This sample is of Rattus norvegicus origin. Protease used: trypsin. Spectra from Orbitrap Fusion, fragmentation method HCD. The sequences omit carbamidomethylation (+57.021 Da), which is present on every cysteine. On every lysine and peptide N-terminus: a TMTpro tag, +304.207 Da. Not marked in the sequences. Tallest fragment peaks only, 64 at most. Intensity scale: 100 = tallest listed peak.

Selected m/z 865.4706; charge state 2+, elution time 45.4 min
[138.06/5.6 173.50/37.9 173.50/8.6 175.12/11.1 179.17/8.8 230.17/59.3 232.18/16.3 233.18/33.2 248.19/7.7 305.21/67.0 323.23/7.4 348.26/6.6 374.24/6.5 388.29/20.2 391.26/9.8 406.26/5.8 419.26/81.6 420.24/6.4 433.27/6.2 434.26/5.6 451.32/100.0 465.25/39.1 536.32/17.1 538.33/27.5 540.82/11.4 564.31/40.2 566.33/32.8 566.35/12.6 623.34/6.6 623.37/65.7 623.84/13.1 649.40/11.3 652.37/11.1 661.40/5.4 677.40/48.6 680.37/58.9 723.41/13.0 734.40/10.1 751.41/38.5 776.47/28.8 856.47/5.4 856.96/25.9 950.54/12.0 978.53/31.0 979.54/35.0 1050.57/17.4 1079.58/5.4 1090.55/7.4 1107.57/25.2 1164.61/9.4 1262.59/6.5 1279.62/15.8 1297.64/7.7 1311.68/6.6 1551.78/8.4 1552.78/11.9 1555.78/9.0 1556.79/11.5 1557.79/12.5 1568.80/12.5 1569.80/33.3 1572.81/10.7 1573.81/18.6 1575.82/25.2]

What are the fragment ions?
451.32 [y1] | 566.35 [y2] | 623.37 [y3] | 979.54 [y6] | 1050.57 [y7] | 1311.68 [y9] | 419.26 [b1] | 566.33 [b2] | 680.37 [b3] | 751.41 [b4] | 978.53 [b6] | 1107.57 [b7] | 1279.62 [b9] | 734.40 [y4-H2O] | 1090.55 [b7-NH3] | 1262.59 [b9-NH3] | 391.26 [a1] | 538.33 [a2] | 652.37 [a3] | 723.41 [a4] | 950.54 [a6] | 1079.58 [a7] | 856.47 [precursor-H2O 2+] | 856.96 [precursor-NH3 2+] | 305.21 [cleaved tag]

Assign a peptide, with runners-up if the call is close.
NFNANLEGDK
How sure: secure, 99%
Next best: -

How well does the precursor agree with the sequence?
The theoretical m/z is 865.4719, which gives an error of -1.5 ppm.

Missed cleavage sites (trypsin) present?
None were missed.

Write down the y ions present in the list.
y1, y2, y3, y6, y7 and y9.

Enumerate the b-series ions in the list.
b1, b2, b3, b4, b6, b7 and b9.